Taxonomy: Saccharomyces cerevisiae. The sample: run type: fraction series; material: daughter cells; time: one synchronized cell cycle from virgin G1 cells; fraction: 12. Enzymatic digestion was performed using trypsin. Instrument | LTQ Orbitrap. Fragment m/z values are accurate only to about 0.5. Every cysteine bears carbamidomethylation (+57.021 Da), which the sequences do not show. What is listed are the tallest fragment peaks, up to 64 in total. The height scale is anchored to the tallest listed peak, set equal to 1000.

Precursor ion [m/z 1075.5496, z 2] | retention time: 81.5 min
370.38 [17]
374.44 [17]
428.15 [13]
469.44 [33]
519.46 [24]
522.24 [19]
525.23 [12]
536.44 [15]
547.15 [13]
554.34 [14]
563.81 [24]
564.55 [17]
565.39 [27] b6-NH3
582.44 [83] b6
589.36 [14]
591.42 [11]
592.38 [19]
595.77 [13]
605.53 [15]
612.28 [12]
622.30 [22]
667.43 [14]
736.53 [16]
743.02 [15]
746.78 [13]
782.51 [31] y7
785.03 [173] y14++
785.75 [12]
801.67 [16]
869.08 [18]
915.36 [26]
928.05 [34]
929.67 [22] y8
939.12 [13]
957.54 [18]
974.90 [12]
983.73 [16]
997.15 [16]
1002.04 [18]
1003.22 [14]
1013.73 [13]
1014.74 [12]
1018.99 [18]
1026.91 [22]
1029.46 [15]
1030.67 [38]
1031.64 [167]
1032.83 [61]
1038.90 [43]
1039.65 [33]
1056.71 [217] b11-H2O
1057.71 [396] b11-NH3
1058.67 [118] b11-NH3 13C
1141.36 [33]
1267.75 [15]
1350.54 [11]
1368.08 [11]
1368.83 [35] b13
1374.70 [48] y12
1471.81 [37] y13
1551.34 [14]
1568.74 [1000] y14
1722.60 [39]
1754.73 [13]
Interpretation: IPGQSVPPPNSFFPQEPSPK
Reliability: 0.90
Modified residues: none
Monoisotopic mass: 2149.0844 Da
Mass error: +0.1 ppm
Observed mass: 2149.085 Da